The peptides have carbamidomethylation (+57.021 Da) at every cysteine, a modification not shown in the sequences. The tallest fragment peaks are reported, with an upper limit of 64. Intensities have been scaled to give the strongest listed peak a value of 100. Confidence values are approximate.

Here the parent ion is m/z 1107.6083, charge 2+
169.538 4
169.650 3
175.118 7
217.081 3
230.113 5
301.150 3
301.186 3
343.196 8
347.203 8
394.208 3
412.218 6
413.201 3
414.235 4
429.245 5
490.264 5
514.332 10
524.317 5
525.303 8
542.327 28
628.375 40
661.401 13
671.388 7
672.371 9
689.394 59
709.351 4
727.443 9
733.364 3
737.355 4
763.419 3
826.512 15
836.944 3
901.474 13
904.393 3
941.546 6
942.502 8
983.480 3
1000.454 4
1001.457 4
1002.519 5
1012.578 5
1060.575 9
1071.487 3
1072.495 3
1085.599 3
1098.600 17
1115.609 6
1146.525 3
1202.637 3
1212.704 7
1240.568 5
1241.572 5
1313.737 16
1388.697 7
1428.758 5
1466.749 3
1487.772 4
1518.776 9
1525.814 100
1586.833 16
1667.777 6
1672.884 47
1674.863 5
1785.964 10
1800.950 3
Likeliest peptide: KATQIFPDTLSADVVPALTAR - confident
PTMs: none
Chemical formula: C99H164N26O31
Monoisotopic mass: 2213.2056 Da
Mass error: -1.6 ppm
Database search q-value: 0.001
Measured neutral mass: 2213.202 Da
Termini: one end was not made by the enzyme
Order not shown by the fragments: K1-T3, P16-L18, T19-A20
Interpreted peaks:
ion	m/z
y1+	175.12
y3+	347.20
y6+	628.38
y7+	727.44
y8+	826.51
y9+	941.55
y10+	1012.58
y13+	1313.74
y14+	1428.76
y15+	1525.81
y15++	763.42
y16+	1672.88
y16++	836.94
y17+	1785.96
b3+	301.19
b4+	429.25
b5+	542.33
b6+	689.39
b8+	901.47
b9+	1002.52
b10+	1115.61
b11+	1202.64
b13+	1388.70
b14+	1487.77
b15+	1586.83
b4-NH3+	412.22
b5-H2O+	524.32
b5-NH3+	525.30
b6-H2O+	671.39
b6-NH3+	672.37
a5+	514.33
a6+	661.40
parent-H2O++	1098.60
int. DT	217.08
int. TQ	230.11
int. ATQ	301.15
int. TQI	343.20
int. ATQI	414.24
int. TQIF	490.26

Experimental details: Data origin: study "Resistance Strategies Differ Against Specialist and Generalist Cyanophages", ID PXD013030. The protease here was trypsin. For these measurements the instrument was Q Exactive and fragmentation was done by HCD.